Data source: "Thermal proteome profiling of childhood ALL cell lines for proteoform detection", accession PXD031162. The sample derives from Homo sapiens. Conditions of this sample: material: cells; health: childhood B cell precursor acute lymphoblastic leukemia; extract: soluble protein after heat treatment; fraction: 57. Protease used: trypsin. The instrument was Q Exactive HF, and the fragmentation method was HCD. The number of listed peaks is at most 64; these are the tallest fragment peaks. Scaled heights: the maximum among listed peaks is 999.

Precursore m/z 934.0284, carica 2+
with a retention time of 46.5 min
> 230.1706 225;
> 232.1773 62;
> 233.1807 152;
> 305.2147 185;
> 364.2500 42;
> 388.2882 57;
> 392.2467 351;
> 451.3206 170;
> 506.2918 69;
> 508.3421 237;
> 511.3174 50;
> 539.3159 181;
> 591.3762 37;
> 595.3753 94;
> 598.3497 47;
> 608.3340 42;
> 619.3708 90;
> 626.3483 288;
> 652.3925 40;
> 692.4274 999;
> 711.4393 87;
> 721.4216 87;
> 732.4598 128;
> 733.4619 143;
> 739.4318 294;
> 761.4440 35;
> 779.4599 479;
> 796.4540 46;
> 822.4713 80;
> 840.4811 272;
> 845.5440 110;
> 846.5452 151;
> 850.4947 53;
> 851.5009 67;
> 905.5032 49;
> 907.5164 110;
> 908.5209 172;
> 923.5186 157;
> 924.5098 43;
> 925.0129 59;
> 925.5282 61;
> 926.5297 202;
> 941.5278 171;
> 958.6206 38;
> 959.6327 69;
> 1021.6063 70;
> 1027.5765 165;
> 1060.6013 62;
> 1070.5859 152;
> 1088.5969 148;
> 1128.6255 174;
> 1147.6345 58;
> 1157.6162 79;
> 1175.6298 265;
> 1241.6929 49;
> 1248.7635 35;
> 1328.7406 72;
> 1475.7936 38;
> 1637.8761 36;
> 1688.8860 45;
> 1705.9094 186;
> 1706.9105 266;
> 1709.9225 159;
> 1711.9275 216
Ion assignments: intact tag at 305.2147; a1 at 364.2500; b1 at 392.2467; y1 at 451.3206; y2 at 508.3421; a2 at 511.3174; b2 at 539.3159; y3 at 595.3753; a3 at 598.3497; b3-H2O at 608.3340; b3 at 626.3483; y4 at 692.4274; a4 at 711.4393; b4-H2O at 721.4216; b4 at 739.4318; y5-H2O at 761.4440; y5 at 779.4599; b5-H2O at 822.4713; b5 at 840.4811; y6-H2O at 908.5209; b6-H2O at 923.5186; y6 at 926.5297; b6 at 941.5278; y7 at 1027.5765; a7 at 1060.6013; b7-H2O at 1070.5859; b7 at 1088.5969; y8 at 1128.6255; a8 at 1147.6345; b8-H2O at 1157.6162; b8 at 1175.6298; y10 at 1328.7406
Ranked matches: {"[TMTpro]-SFSLTTFSPSGK[TMTpro]": "99%"}
Error: +2.1 ppm
Backbone bonds with an ion: 11 of 11
Species: Homo sapiens
Peptide ends: one end was not made by the enzyme
Stretches of unproven order: none